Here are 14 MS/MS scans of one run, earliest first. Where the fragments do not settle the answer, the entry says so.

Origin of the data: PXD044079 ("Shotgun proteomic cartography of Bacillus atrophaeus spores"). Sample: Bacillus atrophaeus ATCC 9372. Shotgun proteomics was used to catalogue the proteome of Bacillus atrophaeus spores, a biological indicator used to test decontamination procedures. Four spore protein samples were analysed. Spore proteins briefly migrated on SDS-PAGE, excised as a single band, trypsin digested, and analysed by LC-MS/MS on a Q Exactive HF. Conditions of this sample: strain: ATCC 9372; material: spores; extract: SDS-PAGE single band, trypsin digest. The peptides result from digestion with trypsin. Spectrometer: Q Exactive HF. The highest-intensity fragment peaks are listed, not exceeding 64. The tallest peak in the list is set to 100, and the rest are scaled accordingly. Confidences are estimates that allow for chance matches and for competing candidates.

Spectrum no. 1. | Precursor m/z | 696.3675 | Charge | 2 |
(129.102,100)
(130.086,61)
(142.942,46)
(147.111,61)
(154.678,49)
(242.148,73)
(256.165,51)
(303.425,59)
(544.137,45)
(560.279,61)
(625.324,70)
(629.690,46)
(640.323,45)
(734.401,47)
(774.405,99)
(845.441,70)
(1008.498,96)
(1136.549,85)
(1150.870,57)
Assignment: AAIQYAIDQN[+0.9840]RK (0.40); else AAIQYAIDQ[+0.9840]NRK (0.40); else AAIQYAIDQNR[+0.9840]K (0.15)
Peak identities under the best match:
129.102 → y1-H2O
130.086 → y1-NH3
147.111 → y1
242.148 → internal IQ
256.165 → b3
560.279 → y9-NH3++
625.324 → y10++
774.405 → y6
845.441 → y7
1008.498 → y8
1136.549 → y9

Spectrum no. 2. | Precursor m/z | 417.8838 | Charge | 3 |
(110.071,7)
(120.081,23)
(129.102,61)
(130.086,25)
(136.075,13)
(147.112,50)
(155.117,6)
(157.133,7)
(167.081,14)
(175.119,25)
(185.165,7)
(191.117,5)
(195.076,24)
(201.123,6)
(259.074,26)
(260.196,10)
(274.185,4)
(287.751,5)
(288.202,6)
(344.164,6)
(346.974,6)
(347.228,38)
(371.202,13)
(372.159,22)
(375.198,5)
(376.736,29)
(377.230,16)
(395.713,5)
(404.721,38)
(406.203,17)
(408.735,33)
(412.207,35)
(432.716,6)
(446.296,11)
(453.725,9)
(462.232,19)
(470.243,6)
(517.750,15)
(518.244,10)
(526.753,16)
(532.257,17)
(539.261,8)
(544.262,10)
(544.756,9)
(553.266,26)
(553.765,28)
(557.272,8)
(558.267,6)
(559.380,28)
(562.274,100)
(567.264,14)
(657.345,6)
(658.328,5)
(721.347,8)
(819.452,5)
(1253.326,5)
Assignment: KAEDALVVNVR + a calcium ion in place of two protons (+37.947 Da) (site open) (0.90)
Peak identities:
175.119 → y1
274.185 → y2
371.202 → y3-NH3
377.230 → y7-NH3++
412.207 → prec-NH3+++
432.716 → b8++
453.725 → y8-NH3++
462.232 → y8++
517.750 → y9-H2O++
518.244 → y9-NH3++
526.753 → y9++
539.261 → b10++
553.266 → y10-H2O++
553.765 → y10-NH3++
562.274 → y10++

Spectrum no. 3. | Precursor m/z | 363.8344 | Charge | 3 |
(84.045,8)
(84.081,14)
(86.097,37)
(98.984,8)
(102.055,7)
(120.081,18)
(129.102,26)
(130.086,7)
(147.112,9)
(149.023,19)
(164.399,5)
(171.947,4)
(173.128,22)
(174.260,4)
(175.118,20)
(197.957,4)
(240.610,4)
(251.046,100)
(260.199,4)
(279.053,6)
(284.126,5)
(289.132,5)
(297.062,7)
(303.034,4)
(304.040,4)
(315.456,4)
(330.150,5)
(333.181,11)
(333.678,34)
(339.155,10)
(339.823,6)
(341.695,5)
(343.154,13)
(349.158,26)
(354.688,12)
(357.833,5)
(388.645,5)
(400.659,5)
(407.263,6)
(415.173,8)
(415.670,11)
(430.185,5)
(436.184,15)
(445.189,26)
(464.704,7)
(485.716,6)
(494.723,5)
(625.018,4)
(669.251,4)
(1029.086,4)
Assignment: TVIAESFER plus a calcium ion in place of two protons (+37.947 Da), site not determined (0.90)
Peak identities:
84.045 → immonium E-H2O
86.097 → immonium L/I
102.055 → immonium E
120.081 → immonium F
173.128 → a2
175.118 → y1
330.150 → y8+++
357.833 → prec-H2O+++
388.645 → y6++
436.184 → y7-H2O++
445.189 → y7++
485.716 → y8-H2O++
494.723 → y8++

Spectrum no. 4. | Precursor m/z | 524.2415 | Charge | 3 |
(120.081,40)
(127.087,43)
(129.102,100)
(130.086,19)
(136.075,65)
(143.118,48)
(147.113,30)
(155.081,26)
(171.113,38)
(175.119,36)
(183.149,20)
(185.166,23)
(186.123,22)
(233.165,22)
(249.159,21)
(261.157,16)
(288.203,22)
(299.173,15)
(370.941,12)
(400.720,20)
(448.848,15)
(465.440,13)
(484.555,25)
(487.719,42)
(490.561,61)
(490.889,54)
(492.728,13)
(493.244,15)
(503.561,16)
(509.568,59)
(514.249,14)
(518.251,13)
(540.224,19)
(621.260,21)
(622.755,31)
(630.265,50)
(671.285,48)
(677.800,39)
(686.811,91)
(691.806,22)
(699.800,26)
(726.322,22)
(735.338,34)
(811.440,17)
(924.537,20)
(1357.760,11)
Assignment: TPLYDVYKEYGGK plus a calcium ion in place of two protons (+37.947 Da), site not determined (0.40)
Peak identities:
129.102 → y1-H2O
130.086 → y1-NH3
136.075 → immonium Y
147.113 → y1
171.113 → a2
186.123 → y2-H2O
261.157 → y3
490.561 → y12+++
540.224 → y9-NH3++
621.260 → y10-H2O++
630.265 → y10++
677.800 → y11-H2O++
686.811 → y11++
735.338 → y12++

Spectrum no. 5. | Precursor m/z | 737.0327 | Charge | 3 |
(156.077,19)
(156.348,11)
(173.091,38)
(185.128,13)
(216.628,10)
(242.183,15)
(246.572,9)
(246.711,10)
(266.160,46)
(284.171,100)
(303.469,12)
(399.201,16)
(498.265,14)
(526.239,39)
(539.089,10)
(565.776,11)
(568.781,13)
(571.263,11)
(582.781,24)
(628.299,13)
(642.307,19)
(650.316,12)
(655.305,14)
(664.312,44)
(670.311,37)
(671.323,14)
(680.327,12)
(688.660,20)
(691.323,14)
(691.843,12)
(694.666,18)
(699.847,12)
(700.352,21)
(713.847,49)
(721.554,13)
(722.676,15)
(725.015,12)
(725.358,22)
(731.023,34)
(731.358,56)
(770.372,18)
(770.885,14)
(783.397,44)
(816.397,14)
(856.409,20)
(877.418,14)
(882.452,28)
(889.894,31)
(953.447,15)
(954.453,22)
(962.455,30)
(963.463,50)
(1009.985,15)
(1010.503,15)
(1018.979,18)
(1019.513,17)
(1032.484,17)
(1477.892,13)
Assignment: TALKQDQLDLYVIGDVDHK with a calcium ion in place of two protons (+37.947 Da); the site is not settled (0.90)
Peak identities:
173.091 → b2
185.128 → internal AL
242.183 → internal LK
266.160 → y2-H2O
284.171 → y2
399.201 → y3
498.265 → y4
526.239 → b9++
582.781 → b10++
655.305 → b11-H2O++
664.312 → b11++
670.311 → y6
713.847 → b12++
731.023 → prec-H2O+++
731.358 → prec-NH3+++
783.397 → y7
856.409 → b15++
889.894 → y15-NH3++
953.447 → y16-H2O++
954.453 → b17-H2O++
962.455 → y16++
963.463 → b17++
1009.985 → y17-H2O++

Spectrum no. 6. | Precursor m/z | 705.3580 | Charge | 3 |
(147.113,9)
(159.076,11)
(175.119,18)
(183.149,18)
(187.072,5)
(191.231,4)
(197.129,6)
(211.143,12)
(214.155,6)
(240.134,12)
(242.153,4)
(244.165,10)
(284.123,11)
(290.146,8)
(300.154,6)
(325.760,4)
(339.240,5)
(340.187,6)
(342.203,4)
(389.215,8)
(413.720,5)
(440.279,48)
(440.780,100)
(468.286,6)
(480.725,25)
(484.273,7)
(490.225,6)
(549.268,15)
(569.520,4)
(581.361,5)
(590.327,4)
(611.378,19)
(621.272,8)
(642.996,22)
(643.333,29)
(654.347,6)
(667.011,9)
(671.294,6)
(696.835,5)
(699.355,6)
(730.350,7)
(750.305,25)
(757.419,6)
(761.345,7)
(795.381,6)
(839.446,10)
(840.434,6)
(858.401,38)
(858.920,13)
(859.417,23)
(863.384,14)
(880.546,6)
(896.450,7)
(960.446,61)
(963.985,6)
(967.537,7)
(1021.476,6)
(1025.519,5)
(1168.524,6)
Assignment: DAPLKEIEEKPLEMAEDR picked at isotope +1 (0.99)
Peak identities:
159.076 → a2
175.119 → y1
187.072 → b2
284.123 → b3
290.146 → y2
339.240 → internal PLK
340.187 → internal PLE
480.725 → y8++
490.225 → y4
581.361 → internal PLKEI
621.272 → y5
642.996 → y16+++
643.333 → y16+++ 13C
654.347 → b6
699.355 → prec-NH3+++
730.350 → y12++
750.305 → y6
858.920 → y14++
859.417 → y14++ 13C
863.384 → y7
960.446 → y8
963.985 → y16++
1025.519 → b9

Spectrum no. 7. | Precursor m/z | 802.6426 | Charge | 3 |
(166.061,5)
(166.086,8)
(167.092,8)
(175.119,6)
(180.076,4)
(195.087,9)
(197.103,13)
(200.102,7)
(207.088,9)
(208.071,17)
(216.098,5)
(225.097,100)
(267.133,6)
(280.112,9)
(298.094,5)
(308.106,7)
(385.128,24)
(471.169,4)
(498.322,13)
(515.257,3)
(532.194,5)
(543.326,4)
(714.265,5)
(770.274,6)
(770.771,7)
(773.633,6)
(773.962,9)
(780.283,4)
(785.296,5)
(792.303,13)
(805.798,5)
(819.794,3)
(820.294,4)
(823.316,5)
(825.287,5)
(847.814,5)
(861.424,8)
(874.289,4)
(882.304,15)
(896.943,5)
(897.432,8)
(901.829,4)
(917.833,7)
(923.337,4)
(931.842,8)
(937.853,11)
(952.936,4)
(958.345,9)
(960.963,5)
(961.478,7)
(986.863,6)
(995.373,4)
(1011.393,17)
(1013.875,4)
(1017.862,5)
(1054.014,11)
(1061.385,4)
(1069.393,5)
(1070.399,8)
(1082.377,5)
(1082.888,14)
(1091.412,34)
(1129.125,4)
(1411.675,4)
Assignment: SHC[+57.0215]FYQPTAETC[+57.0215]ENVYNTF + a calcium ion in place of two protons (+37.947 Da) (site open) (0.90)
Peak identities:
166.086 → y1
197.103 → a2
207.088 → b2-H2O
225.097 → b2
267.133 → y2
385.128 → b3
471.169 → internal C[+57.0215]FY
532.194 → b4
773.633 → y18+++
773.962 → y18+++ 13C
823.316 → b6
825.287 → b13++
882.304 → b14++
923.337 → b15-NH3++
931.842 → b15++
1061.385 → b17-H2O++
1070.399 → b17++

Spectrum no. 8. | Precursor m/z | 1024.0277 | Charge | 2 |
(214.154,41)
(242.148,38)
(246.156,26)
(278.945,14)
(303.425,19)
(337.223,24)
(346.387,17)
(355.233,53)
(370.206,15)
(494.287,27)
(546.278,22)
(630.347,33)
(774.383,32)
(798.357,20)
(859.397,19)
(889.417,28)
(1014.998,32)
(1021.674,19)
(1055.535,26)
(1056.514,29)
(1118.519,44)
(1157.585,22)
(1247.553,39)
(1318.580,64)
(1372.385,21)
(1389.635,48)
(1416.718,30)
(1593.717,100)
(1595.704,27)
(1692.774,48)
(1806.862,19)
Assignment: QILVGFAAETQDVEHYAR (0.90)
Peak identities:
214.154 → a2
242.148 → b2
246.156 → y2
337.223 → b3-H2O
355.233 → b3
546.278 → y4
774.383 → y6
889.417 → y7
1014.998 → prec-H2O++
1118.519 → y9
1247.553 → y10
1318.580 → y11
1389.635 → y12
1593.717 → y14
1692.774 → y15

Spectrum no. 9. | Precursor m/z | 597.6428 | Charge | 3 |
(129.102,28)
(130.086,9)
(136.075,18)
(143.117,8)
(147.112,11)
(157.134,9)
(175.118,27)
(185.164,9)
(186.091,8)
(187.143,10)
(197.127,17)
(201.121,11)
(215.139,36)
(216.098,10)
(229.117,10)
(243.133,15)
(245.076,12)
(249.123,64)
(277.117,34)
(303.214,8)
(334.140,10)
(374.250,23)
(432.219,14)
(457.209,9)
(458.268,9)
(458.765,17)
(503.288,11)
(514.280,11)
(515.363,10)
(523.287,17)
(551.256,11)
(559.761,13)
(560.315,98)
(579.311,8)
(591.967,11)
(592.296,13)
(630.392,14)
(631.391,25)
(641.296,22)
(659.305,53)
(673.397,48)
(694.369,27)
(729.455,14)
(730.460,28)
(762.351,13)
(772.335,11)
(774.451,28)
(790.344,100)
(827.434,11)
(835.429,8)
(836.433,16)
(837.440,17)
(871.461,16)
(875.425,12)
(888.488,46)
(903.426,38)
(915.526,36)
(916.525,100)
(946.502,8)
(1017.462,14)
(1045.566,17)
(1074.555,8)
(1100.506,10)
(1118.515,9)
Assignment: M[+15.9949]E[-18.0106]ILSSMLNTLGEARK (0.30); else M[+15.9949]EILS[-18.0106]SMLNTLGEARK (0.25); else M[+15.9949]EILSS[-18.0106]MLNTLGEARK (0.25); else ME[-18.0106]ILSSM[+15.9949]LNTLGEARK (0.05)
Peak identities under the best match:
129.102 → y1-H2O
130.086 → y1-NH3
147.112 → y1
187.143 → internal TL-CO
197.127 → internal TL-H2O
201.121 → internal LS
215.139 → internal TL
216.098 → internal NT
303.214 → y2
374.250 → y3
503.288 → y4
560.315 → y5
591.967 → prec-NH3+++
592.296 → prec-NH3+++ 13C
641.296 → b6-H2O
659.305 → b6
673.397 → y6
762.351 → a7
772.335 → b7-H2O
774.451 → y7
790.344 → b7
871.461 → y8-NH3
888.488 → y8
903.426 → b8
1017.462 → b9
1100.506 → b10-H2O
1118.515 → b10

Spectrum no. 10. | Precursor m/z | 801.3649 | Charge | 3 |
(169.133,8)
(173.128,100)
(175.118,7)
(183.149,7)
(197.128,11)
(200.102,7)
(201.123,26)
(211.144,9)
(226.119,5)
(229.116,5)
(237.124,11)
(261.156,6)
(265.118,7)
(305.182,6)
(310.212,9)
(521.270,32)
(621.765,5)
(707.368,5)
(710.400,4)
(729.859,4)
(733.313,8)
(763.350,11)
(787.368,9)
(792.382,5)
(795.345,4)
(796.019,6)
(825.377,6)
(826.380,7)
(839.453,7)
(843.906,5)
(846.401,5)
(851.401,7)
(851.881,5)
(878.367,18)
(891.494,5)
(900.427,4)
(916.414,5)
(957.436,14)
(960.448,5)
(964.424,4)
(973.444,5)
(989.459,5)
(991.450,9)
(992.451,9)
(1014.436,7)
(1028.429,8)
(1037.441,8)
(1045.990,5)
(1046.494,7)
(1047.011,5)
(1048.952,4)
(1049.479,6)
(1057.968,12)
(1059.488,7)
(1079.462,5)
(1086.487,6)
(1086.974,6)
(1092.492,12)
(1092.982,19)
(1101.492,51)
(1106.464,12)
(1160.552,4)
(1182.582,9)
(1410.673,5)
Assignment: SISGGSPDVYIQSMSELTHVEK and a calcium ion in place of two protons (+37.947 Da), position not fixed by the fragments (0.40)
Peak identities:
173.128 → a2
201.123 → b2
229.116 → internal VE
957.436 → y16++
992.451 → y17-NH3++
1014.436 → b19++
1048.952 → y19-H2O++
1057.968 → y19++
1092.492 → y20-H2O++
1092.982 → y20-NH3++
1101.492 → y20++
1160.552 → y10

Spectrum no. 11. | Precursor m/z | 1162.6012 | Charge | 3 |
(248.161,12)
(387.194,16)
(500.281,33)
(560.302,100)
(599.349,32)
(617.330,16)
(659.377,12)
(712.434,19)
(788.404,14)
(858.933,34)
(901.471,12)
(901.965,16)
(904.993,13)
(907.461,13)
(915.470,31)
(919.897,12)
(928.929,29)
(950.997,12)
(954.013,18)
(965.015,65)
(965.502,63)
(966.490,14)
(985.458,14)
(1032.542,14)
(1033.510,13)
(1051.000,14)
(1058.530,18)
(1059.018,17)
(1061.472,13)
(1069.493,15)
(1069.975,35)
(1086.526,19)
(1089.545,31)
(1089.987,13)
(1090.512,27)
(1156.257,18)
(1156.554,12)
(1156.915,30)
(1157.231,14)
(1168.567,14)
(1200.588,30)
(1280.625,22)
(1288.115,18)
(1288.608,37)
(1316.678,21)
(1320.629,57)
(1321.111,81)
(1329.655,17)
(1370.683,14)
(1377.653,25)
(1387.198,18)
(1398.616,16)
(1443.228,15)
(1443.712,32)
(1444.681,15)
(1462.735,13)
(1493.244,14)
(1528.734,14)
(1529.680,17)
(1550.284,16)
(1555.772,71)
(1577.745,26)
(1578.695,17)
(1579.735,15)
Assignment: SGNKLVLNVGYSHPVEIVPEEGIEIEVPSQTK with an aluminium ion in place of three protons (+23.958 Da) (unlocalised) (0.40)
Peak identities:
248.161 → y2
387.194 → b4
500.281 → b5
560.302 → y5
599.349 → b6
659.377 → y6
712.434 → b7
788.404 → y7
954.013 → b18++
1059.018 → y19++
1156.915 → prec-NH3+++
1550.284 → y28++
1555.772 → b29++
1579.735 → y14

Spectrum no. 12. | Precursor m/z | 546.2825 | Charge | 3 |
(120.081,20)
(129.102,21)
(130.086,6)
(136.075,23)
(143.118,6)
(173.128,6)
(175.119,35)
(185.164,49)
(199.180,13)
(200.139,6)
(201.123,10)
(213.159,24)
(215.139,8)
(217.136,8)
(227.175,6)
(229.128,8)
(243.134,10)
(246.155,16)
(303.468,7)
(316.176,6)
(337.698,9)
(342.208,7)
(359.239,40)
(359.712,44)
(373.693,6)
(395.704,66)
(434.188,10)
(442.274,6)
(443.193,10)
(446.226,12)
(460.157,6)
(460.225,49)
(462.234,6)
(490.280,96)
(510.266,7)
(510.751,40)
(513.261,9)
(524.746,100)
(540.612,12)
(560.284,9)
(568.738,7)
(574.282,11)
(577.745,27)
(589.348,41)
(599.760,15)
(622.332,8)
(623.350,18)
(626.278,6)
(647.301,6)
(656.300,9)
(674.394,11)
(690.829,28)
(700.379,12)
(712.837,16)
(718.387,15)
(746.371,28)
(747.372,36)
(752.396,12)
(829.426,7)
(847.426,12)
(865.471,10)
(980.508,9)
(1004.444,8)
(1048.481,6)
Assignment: VIIIPTDEEVMIAR + a calcium ion in place of two protons (+37.947 Da) (site open) (0.90)
Peak identities:
175.119 → y1
185.164 → a2
213.159 → b2
229.128 → y2-NH3
246.155 → y2
342.208 → y3-NH3
359.239 → y3
490.280 → y4
513.261 → y13+++
540.612 → prec-NH3+++
589.348 → y5
599.760 → y10++
647.301 → y11-H2O++
656.300 → y11++
700.379 → y6-H2O
712.837 → y12++
718.387 → y6
829.426 → y7-H2O
847.426 → y7
1048.481 → b9

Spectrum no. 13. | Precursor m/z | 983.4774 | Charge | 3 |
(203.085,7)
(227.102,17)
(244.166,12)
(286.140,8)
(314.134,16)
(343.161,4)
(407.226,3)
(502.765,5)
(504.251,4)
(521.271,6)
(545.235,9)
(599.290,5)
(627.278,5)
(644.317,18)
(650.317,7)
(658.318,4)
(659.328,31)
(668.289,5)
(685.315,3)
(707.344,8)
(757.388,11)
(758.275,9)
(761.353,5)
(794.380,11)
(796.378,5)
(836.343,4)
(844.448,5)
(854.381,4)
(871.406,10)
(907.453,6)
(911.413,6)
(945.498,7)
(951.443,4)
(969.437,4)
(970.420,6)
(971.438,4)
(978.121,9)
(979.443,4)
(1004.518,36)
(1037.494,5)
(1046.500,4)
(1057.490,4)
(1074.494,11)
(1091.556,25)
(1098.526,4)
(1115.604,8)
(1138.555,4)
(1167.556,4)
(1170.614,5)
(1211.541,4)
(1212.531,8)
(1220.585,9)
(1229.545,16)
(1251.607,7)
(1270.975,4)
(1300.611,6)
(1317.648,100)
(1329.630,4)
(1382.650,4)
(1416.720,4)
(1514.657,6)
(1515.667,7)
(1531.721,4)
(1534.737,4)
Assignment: AM[+15.9949]VDQVLNGDGEVADVPESPLSWNYPK picked at isotope +2 (0.40); else AMVDQVLNGDGEVADVP[+15.9949]ESPLSWNYPK picked at isotope +2 (0.30); else AM[+15.9949]VDQVLN[+0.9840]GDGEVADVPESPLSWNYPK picked at isotope +1 (0.15)
Peak identities under the best match:
227.102 → internal PE
244.166 → y2
286.140 → internal GEV
314.134 → internal PES
343.161 → internal VDQ
407.226 → y3
502.765 → y8++
504.251 → y4-NH3
521.271 → y4
650.317 → y11-H2O++
659.328 → y11++
707.344 → y5
794.380 → y6
907.453 → y7
1004.518 → y8
1091.556 → y9
1220.585 → y10
1300.611 → y11-NH3
1317.648 → y11
1416.720 → y12
1531.721 → y13

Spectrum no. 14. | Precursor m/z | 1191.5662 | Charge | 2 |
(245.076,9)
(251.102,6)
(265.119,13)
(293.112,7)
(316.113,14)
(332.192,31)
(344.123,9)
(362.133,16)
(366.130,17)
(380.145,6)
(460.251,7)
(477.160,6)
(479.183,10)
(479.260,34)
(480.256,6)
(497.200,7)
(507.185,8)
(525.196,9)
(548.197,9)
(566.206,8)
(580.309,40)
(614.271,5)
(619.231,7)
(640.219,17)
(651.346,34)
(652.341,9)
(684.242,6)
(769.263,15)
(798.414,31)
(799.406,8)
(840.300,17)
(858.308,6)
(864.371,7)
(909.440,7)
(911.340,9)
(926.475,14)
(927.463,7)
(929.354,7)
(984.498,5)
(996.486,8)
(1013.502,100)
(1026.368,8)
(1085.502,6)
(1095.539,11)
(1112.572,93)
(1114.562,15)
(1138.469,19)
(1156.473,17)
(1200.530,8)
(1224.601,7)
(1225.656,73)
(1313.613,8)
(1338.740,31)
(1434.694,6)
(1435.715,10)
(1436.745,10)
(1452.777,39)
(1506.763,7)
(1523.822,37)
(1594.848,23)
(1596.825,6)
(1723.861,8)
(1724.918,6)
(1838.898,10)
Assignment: EYSYDEAANLIVSQFATFGQK picked at isotope +1 (0.99)
Peak identities:
245.076 → internal DE
251.102 → internal YS
265.119 → a2
293.112 → b2
316.113 → internal DEA
332.192 → y3
362.133 → b3-H2O
366.130 → internal SYD
380.145 → b3
479.260 → y4
525.196 → b4-H2O
580.309 → y5
640.219 → b5-H2O
651.346 → y6
769.263 → b6-H2O
798.414 → y7
840.300 → b7-H2O
858.308 → b7
909.440 → y8-NH3
911.340 → b8-H2O
926.475 → y8
929.354 → b8
996.486 → y9-NH3
1013.502 → y9
1026.368 → b9-NH3
1095.539 → y10-NH3
1112.572 → y10
1138.469 → b10-H2O
1156.473 → b10
1225.656 → y11
1338.740 → y12
1452.777 → y13
1523.822 → y14
1594.848 → y15